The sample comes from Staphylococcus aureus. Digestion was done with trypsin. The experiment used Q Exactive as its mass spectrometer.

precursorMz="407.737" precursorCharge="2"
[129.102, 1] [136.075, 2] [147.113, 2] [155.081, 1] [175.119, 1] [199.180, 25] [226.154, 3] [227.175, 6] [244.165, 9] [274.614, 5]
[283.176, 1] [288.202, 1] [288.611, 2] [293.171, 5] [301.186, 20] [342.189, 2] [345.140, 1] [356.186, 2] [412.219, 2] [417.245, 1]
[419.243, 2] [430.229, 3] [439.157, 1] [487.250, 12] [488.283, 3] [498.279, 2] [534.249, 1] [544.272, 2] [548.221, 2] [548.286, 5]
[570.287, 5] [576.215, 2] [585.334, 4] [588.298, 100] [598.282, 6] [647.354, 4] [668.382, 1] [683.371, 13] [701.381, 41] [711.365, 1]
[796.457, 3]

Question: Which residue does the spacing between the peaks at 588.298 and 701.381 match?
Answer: A residue mass of 113.084, that of leucine or isoleucine (L/I), matches the observed gap of 113.083.

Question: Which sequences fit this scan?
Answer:
#1 ILTGEGPK | 99%

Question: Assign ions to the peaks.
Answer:
129.102	y1-H2O
147.113	y1
155.081	GP internal
199.180	a2
226.154	y2-H2O
227.175	b2
244.165	y2
283.176	y3-H2O
301.186	y3
342.189	y7-H2O++
345.140	TGEG internal
412.219	y4-H2O
430.229	y4
487.250	y5
570.287	y6-H2O
588.298	y6
683.371	y7-H2O
701.381	y7

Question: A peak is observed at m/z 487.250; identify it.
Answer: The peak at m/z 487.250 comes from y5, that is, the last 5 residues (GEGPK), charge 1+.